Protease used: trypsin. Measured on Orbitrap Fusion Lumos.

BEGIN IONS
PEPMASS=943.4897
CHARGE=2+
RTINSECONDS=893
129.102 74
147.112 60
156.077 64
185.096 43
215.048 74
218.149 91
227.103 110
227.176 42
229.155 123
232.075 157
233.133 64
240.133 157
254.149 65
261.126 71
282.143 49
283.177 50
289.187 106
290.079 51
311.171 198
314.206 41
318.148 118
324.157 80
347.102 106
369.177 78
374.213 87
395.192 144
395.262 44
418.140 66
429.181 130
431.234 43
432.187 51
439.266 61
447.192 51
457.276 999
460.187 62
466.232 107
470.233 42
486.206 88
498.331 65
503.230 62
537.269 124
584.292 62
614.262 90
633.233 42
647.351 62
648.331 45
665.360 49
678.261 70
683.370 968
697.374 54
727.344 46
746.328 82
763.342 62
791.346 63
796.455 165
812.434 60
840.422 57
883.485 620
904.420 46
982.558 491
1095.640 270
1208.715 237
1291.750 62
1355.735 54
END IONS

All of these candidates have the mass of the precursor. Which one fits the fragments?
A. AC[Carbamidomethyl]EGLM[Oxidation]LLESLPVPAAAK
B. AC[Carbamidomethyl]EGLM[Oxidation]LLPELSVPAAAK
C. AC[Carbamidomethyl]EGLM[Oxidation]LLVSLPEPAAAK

AC[Carbamidomethyl]EGLM[Oxidation]LLVSLPEPAAAK (C).

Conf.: 99%
Peak labels: y(1)-H2O (129.102) | y(1) (147.112) | y(2) (218.149) | internal PE (227.103) | internal LL (227.176) | b(2) (232.075) | internal LM[Oxidation]-CO (233.133) | internal PAA (240.133) | internal LM[Oxidation] (261.126) | y(3) (289.187) | internal C[Carbamidomethyl]E (290.079) | internal PAAA (311.171) | internal GLM[Oxidation] (318.148) | internal PEP (324.157) | internal C[Carbamidomethyl]EG (347.102) | internal EPAA (369.177) | internal LM[Oxidation]L (374.213) | internal PEPA (395.192) | b(4) (418.140) | internal GLM[Oxidation]L (431.234) | internal EGLM[Oxidation] (447.192) | y(5) (457.276) | internal C[Carbamidomethyl]EGL (460.187) | internal PEPAA (466.232) | internal PEPAAA (537.269) | b(6)-CH4SO (614.262) | y(7)-H2O (665.360) | b(6) (678.261) | y(7) (683.370) | b(7)-CH4SO (727.344) | a(7) (763.342) | b(7) (791.346) | y(8) (796.455) | b(8)-CH4SO (840.422) | y(9) (883.485) | b(8) (904.420) | y(10) (982.558) | y(11) (1095.640) | y(12) (1208.715)